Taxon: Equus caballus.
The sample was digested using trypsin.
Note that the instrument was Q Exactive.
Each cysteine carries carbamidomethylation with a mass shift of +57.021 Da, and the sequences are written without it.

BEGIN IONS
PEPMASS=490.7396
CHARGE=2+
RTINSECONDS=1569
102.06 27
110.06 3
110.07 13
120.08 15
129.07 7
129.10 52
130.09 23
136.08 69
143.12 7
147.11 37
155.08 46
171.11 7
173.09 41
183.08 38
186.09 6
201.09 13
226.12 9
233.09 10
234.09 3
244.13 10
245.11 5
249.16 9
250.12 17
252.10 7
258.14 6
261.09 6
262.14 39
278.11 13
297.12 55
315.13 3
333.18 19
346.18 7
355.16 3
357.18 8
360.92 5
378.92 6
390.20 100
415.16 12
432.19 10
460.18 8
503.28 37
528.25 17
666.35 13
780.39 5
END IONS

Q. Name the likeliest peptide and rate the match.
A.
1. EANYIGADK [0.99]

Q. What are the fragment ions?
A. 102.06: a1, 129.07: int. GA, 129.10: y1-H2O, 130.09: y1-NH3, 136.08: immonium Y, 143.12: int. IG-CO, 147.11: y1, 171.11: int. IG, 173.09: a2, 183.08: b2-H2O, 186.09: int. AN, 201.09: b2, 244.13: y2-H2O, 245.11: y2-NH3, 250.12: int. NY-CO, 262.14: y2, 278.11: int. NY, 297.12: b3-H2O, 315.13: b3, 333.18: y3, 357.18: int. IGAD, 390.20: y4, 460.18: b4-H2O, 503.28: y5, 666.35: y6, 780.39: y7

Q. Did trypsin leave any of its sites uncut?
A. It has none.

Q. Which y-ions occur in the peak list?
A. y1, y2, y3, y4, y5, y6 and y7.

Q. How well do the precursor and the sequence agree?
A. +3.6 ppm, based on a calculated m/z of 490.7378.

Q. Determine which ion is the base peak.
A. That peak, m/z 390.20, is y4: the last 4 residues (GADK), charge 1+.